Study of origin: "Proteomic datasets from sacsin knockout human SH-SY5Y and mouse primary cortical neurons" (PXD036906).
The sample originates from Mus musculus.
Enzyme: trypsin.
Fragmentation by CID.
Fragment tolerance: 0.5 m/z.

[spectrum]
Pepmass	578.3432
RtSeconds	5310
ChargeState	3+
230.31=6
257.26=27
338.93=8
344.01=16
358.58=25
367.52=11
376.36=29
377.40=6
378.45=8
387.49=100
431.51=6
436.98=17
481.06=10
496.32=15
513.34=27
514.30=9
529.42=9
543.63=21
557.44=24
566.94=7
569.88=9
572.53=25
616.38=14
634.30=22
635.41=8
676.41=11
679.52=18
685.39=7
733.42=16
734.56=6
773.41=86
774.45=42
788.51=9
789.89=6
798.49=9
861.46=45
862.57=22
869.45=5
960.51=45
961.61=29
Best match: (tmt)-FLGSVQVPYHK(tmt) [99%]
Chemical formula: C77[13C]8H131N17[15N]2O19; Error: -0.0 ppm; Matched intensity: 81%; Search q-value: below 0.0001; Protein match: C-Jun-amino-terminal kinase-interacting protein 1 (Mapk8ip1, Q9WVI9); Position in protein: 567-577; Taxon: Mus musculus; Observed mass: 1732.008 Da; Residues the ladder does not order: F1-S4
Identified fragments:
  376.36 y1
  513.34 y2
  257.26 y2^2+
  676.41 y3
  338.93 y3^2+
  773.41 y4
  387.49 y4^2+
  436.98 y5^2+
  634.30 b4
  733.42 b5
  861.46 b6
  431.51 b6^2+
  960.51 b7
  481.06 b7^2+
  529.42 b8^2+
  679.52 b10^2+
  496.32 y2-NH3
  616.38 b4-H2O
  367.52 y7^3+ or b5^2+
  572.53 prec-H2O^3+
  377.40 y1 13C
  514.30 y2 13C
  635.41 b4 13C
  734.56 b5 13C
  774.45 y4 13C
  862.57 b6 13C
  961.61 b7 13C